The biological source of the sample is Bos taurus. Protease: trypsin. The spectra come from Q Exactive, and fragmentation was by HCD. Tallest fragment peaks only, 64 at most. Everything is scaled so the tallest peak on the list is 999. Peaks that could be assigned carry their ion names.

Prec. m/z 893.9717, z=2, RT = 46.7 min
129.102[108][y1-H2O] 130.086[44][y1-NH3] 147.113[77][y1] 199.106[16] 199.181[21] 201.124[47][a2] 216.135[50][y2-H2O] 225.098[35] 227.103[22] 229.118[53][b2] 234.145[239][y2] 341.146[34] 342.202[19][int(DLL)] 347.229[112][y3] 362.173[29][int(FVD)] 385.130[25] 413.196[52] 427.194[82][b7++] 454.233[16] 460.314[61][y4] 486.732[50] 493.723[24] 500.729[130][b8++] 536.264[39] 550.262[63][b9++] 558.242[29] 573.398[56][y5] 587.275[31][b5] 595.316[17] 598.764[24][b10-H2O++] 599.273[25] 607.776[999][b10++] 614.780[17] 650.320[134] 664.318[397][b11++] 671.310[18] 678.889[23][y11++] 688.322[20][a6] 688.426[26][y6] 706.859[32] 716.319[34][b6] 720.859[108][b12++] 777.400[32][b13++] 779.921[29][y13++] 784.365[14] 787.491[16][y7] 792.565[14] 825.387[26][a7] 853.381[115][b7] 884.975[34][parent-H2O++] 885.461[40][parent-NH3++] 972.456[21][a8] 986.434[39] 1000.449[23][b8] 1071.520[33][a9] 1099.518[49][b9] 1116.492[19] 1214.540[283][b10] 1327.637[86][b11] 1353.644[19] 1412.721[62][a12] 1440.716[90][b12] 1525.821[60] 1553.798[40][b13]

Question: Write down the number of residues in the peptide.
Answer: Residues: 15.

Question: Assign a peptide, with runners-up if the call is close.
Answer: VESDREHFVDLLLSK
Match probability: 99%

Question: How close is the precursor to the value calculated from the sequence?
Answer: +1.5 ppm, based on a calculated m/z of 893.9703.

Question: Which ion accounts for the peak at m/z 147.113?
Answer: The annotation at m/z 147.113 is y1, which stands for the last residue (K), charge 1+.

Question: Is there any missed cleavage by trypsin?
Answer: 1 left uncut: after R5.

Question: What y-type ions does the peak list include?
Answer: y1, y2, y3, y4, y5, y6, y7, y11 and y13.